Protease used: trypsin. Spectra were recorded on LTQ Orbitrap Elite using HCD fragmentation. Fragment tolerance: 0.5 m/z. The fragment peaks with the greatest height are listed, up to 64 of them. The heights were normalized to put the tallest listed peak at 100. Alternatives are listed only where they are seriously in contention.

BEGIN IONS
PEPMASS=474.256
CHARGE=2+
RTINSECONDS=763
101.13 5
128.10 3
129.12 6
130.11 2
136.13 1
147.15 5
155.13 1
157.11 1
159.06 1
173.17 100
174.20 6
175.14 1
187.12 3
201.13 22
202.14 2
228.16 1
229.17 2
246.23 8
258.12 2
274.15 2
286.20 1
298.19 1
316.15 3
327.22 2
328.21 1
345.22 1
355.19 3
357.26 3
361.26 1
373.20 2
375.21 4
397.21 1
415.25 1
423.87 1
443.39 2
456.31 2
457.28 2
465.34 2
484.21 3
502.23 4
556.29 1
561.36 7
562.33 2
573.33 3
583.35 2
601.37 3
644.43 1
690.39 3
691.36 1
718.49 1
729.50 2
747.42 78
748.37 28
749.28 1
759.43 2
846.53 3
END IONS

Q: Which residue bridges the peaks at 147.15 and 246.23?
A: Gap: 99.08 | Match: valine (V) | Residue mass: 99.07

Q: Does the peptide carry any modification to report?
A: None to report.

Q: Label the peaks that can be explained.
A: y1 +K 147.15, y2 +V 246.23, y3 +E 375.21, y5 +SV 561.36, y6 +E 690.39, y7 +G 747.42, y8 +V 846.53, b2 +TV 201.13, b6 573.33, y1-H2O 129.12, y3-H2O 357.26, y7-H2O 729.50, a2 173.17, y5 13C 562.33, y6 13C 691.36, y7 13C 748.37

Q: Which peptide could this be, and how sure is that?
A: TVGESVEVK
Probability: 99%